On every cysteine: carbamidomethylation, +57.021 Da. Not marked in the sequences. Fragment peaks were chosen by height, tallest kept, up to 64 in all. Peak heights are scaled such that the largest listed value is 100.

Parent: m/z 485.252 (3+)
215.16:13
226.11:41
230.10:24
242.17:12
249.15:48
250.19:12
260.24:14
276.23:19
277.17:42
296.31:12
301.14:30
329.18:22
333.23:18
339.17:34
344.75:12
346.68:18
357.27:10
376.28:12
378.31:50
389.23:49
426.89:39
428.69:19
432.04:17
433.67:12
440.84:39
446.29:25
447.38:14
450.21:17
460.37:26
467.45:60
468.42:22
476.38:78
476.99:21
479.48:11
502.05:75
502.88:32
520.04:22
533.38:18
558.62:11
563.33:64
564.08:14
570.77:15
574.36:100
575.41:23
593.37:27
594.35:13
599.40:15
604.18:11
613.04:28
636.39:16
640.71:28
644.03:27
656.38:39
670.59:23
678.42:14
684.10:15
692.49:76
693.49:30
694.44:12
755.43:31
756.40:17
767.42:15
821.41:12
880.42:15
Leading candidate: GGDVSDHVINALTR
Probability: 99%
Modified residues: none
What each peak is:
215.16:13 ?
226.11:41 ?
230.10:24 b3
242.17:12 ?
249.15:48 ?
250.19:12 ?
260.24:14 ?
276.23:19 y2
277.17:42 ?
296.31:12 ?
301.14:30 ?
329.18:22 b4
333.23:18 ?
339.17:34 ?
344.75:12 ?
346.68:18 ?
357.27:10 ?
376.28:12 ?
378.31:50 ?
389.23:49 y3
426.89:39 ?
428.69:19 ?
432.04:17 ?
433.67:12 ?
440.84:39 b9²⁺
446.29:25 ?
447.38:14 ?
450.21:17 ?
460.37:26 y4
467.45:60 ?
468.42:22 ?
476.38:78 ?
476.99:21 ?
479.48:11 p-H2O³⁺
502.05:75 ?
502.88:32 ?
520.04:22 y9²⁺
533.38:18 b11²⁺
558.62:11 ?
563.33:64 y10²⁺
564.08:14 ?
570.77:15 ?
574.36:100 y5
575.41:23 y5 13C
593.37:27 ?
594.35:13 ?
599.40:15 ?
604.18:11 ?
613.04:28 y11²⁺
636.39:16 ?
640.71:28 ?
644.03:27 ?
656.38:39 ?
670.59:23 y12²⁺
678.42:14 ?
684.10:15 ?
692.49:76 ?
693.49:30 ?
694.44:12 ?
755.43:31 ?
756.40:17 ?
767.42:15 b8
821.41:12 ?
880.42:15 b9

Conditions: The sample is from Cutibacterium granulosum DSM 20700. Proteins were subjected to digestion with trypsin. Note that the data were acquired on Orbitrap Fusion Lumos with CID fragmentation. Low-resolution MS/MS; allow 0.5 m/z on fragment masses.